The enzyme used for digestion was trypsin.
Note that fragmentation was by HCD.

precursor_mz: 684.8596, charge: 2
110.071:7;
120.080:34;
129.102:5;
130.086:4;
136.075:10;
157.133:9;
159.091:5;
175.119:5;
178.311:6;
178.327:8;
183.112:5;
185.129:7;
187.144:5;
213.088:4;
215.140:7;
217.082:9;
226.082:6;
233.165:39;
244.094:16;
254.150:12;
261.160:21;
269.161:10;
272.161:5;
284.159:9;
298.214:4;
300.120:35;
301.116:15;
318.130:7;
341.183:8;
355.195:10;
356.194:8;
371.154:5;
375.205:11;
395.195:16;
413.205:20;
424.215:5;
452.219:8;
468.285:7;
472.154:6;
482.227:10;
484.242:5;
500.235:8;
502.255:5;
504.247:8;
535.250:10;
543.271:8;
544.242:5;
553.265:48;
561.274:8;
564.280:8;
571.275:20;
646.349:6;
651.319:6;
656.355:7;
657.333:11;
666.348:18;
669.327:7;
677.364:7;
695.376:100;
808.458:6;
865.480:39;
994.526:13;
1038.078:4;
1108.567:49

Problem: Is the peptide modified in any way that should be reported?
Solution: No, none to report.

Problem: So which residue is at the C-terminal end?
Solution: L/I (leucine or isoleucine).

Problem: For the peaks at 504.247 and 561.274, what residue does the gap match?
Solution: The two peaks differ by 57.027; this matches glycine (G), residue mass 57.021.

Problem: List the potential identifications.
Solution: FLNEGLPIESHL
Estimated confidence: 99%

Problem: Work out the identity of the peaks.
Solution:
- imm(H), 110.071
- imm(F), 120.080
- int ES, 217.082
- int NE-H2O, 226.082
- a2, 233.165
- int NE, 244.094
- b2, 261.160
- y2, 269.161
- int NEG, 301.116
- y3, 356.194
- b3, 375.205
- b4, 504.247
- b5-NH3, 544.242
- b5, 561.274
- int PIESH, 564.280
- b6-NH3, 657.333
- y6-H2O, 677.364
- y6, 695.376
- y7, 808.458
- y8, 865.480
- y9, 994.526
- y10, 1108.567

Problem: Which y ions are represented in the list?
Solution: y2, y3, y6, y7, y8, y9 and y10.

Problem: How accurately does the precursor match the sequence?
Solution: The m/z should be 684.8615 in theory, so the error is -2.8 ppm.

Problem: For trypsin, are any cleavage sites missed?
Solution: No, none.

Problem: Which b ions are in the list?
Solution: b2, b3, b4 and b5.